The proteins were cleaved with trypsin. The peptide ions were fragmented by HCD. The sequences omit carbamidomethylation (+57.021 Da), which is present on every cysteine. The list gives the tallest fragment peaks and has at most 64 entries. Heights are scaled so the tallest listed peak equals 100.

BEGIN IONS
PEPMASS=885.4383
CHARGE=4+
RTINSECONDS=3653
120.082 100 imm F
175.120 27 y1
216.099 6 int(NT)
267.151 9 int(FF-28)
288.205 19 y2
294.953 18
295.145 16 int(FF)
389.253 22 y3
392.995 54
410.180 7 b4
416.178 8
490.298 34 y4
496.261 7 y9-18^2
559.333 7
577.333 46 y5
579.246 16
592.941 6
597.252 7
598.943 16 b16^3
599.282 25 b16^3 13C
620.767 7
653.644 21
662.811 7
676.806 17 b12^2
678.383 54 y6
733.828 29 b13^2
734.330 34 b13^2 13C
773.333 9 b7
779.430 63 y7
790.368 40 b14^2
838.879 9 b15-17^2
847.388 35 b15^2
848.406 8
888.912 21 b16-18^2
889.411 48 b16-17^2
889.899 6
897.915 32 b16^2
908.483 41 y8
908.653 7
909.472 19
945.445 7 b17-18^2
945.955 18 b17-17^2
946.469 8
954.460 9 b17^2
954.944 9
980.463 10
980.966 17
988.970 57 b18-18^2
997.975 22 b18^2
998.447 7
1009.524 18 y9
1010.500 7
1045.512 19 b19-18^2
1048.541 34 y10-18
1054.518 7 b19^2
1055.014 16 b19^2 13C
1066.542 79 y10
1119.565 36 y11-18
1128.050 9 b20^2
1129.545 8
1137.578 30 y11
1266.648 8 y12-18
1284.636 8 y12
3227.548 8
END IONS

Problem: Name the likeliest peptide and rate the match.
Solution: SNAHSEFSHQNLNLNTLSLFFAGTETTSTTLR (very high, 99%)